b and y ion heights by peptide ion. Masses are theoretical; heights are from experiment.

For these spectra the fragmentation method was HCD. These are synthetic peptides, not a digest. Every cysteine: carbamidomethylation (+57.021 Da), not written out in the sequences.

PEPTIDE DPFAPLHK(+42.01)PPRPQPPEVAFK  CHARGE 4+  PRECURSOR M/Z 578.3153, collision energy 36
147.113, 390 <y1>
213.087, 200 <b2>
294.181, 330 <y2>
360.155, 120 <b3>
365.218, 270 <y3>
431.193, 40 <b4>
464.287, 100 <y4>
557.311, 350 <y14^3+>
584.827, 30 <y10^2+>
595.005, 30 <y15^3+>
627.356, 260 <y16^3+>
633.354, 110 <y11^2+>
641.329, 40 <b6>
651.035, 100 <y17^3+>
681.880, 1000 <y12^2+>
690.382, 30 <y6>
762.410, 70 <b13^2+>
766.933, 390 <y13^2+>
787.435, 100 <y7>
835.462, 270 <y14^2+>
892.004, 40 <y15^2+>
940.531, 110 <y16^2+>
1012.546, 40 <y9>
1362.753, 160 <y12>

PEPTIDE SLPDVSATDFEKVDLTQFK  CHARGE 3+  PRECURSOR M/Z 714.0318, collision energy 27
147.113, 48 <y1>
201.123, 214 <b2>
294.181, 71 <y2>
489.785, 24 <y8^2+>
523.287, 24 <y4>
627.840, 71 <y10^2+>
636.372, 48 <y5>
685.354, 48 <y11^2+>
735.877, 95 <y12^2+>
751.398, 95 <y6>
771.388, 143 <b8>
814.912, 429 <y14^2+>
850.467, 71 <y7>
864.446, 357 <y15^2+>
921.960, 310 <y16^2+>
970.486, 1000 <y17^2+>
978.562, 48 <y8>

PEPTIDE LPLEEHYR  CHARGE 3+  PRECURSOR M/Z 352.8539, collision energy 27
175.119, 97 <y1>
211.144, 247 <b2>
238.124, 65 <y3^2+>
302.646, 43 <y4^2+>
338.182, 183 <y2>
367.167, 118 <y5^2+>
423.709, 570 <y6^2+>
472.235, 871 <y7^2+>
475.241, 226 <y3>
604.284, 473 <y4>
733.326, 1000 <y5>
846.410, 591 <y6>

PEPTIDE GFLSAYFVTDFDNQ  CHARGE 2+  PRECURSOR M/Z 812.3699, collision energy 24
147.076, 670 <y1>
205.097, 240 <b2>
261.119, 330 <y2>
318.181, 230 <b3>
376.146, 190 <y3>
405.213, 220 <b4>
476.250, 230 <b5>
523.215, 180 <y4>
638.242, 210 <y5>
639.314, 460 <b6>
739.289, 1000 <y6>
786.382, 370 <b7>
838.358, 560 <y7>
885.451, 450 <b8>
985.426, 510 <y8>
1101.525, 120 <b10>
1148.490, 250 <y9>
1219.527, 90 <y10>
1363.620, 140 <b12>

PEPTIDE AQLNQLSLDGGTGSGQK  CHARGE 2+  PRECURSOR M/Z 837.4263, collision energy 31
147.113, 50 <y1>
200.103, 590 <b2>
275.171, 10 <y2>
313.187, 170 <b3>
332.193, 70 <y3>
419.225, 50 <y4>
427.230, 100 <b4>
476.246, 140 <y5>
555.289, 120 <b5>
577.294, 70 <y6>
634.315, 130 <y7>
668.373, 80 <b6>
691.337, 490 <y8>
806.364, 480 <y9>
919.448, 330 <y10>
1006.480, 1000 <y11>
1119.564, 420 <y12>
1247.623, 100 <y13>
1361.666, 170 <y14>
1474.750, 70 <y15>

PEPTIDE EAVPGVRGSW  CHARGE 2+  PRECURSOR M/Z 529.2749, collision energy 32
201.087, 310 <b2>
205.097, 20 <y1>
300.155, 30 <b3>
379.701, 620 <y7^2+>
505.252, 20 <y4>
604.320, 20 <y5>
661.342, 160 <y6>
758.394, 1000 <y7>
857.463, 40 <y8>

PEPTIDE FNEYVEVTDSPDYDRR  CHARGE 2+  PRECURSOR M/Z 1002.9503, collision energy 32
175.119, 500 <y1>
262.119, 400 <b2>
331.220, 1000 <y2>
391.161, 620 <b3>
554.225, 280 <b4>
562.752, 40 <y9^2+>
609.310, 410 <y4>
612.286, 180 <y10^2+>
653.293, 170 <b5>
676.807, 90 <y11^2+>
724.337, 20 <y5>
726.342, 60 <y12^2+>
782.336, 210 <b6>
807.873, 240 <y13^2+>
821.390, 70 <y6>
872.395, 140 <y14^2+>
881.404, 120 <b7>
908.422, 740 <y7>
929.416, 80 <y15^2+>
982.452, 60 <b8>
1023.449, 40 <y8>
1097.479, 90 <b9>
1124.497, 70 <y9>
1184.511, 40 <b10>
1223.565, 70 <y10>
1352.608, 60 <y11>
1451.676, 20 <y12>
1674.681, 40 <b14>
1830.782, 20 <b15>

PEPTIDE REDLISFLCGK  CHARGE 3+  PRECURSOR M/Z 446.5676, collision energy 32
147.113, 100 <y1>
204.134, 140 <y2>
286.151, 20 <b2>
357.693, 10 <b6^2+>
364.165, 390 <y3>
401.178, 830 <b3>
477.249, 340 <y4>
514.262, 1000 <b4>
624.317, 140 <y5>
627.346, 180 <b5>
711.349, 410 <y6>
714.378, 50 <b6>
824.433, 10 <y7>

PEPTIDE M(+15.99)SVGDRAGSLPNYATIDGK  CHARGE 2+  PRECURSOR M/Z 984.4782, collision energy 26
147.113, 30 <y1>
204.134, 1000 <y2>
235.075, 40 <b2>
319.161, 540 <y3>
432.245, 230 <y4>
506.192, 160 <b5>
533.293, 350 <y5>
604.330, 250 <y6>
682.817, 160 <b13^2+>
718.335, 170 <b14^2+>
731.886, 400 <y14^2+>
733.330, 50 <b7>
767.393, 130 <y7>
768.859, 170 <b15^2+>
817.910, 40 <y16^2+>
825.401, 50 <b16^2+>
867.444, 40 <y17^2+>
882.915, 370 <b17^2+>
911.425, 50 <b18^2+>
978.489, 680 <y9>
990.467, 840 <b10>
1201.563, 170 <b12>
1364.626, 130 <b13>
1435.663, 260 <b14>
1462.765, 80 <y14>
1536.711, 80 <b15>
1649.795, 150 <b16>
1764.822, 280 <b17>

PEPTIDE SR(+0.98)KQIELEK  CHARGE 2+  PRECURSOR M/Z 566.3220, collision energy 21
147.113, 200 <y1>
245.124, 440 <b2>
276.155, 110 <y2>
373.219, 60 <b3>
389.239, 210 <y3>
444.263, 280 <y7^2+>
493.269, 40 <b8^2+>
501.278, 50 <b4>
518.282, 100 <y4>
522.806, 50 <y8^2+>
614.362, 70 <b5>
631.366, 90 <y5>
743.405, 110 <b6>
759.425, 280 <y6>
856.489, 60 <b7>
887.520, 1000 <y7>
985.531, 150 <b8>

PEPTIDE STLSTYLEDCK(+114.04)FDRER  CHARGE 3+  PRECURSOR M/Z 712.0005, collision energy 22
175.119, 10 <y1>
189.087, 190 <b2>
302.171, 40 <b3>
389.203, 50 <b4>
562.767, 40 <y7^2+>
620.280, 30 <y8^2+>
684.802, 100 <y9^2+>
741.344, 220 <y10^2+>
822.875, 340 <y11^2+>
873.399, 420 <y12^2+>
916.915, 1000 <y13^2+>
973.457, 620 <y14^2+>

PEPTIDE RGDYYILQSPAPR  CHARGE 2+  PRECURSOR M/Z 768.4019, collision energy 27
175.119, 90 <y1>
272.172, 100 <y2>
329.157, 1000 <b3>
440.262, 100 <y4>
492.220, 80 <b4>
527.294, 50 <y5>
655.283, 210 <b5>
1009.510, 150 <b8>
1044.584, 80 <y9>
1096.542, 150 <b9>
1207.647, 670 <y10>
1264.632, 230 <b11>
1361.685, 50 <b12>
1379.695, 200 <y12>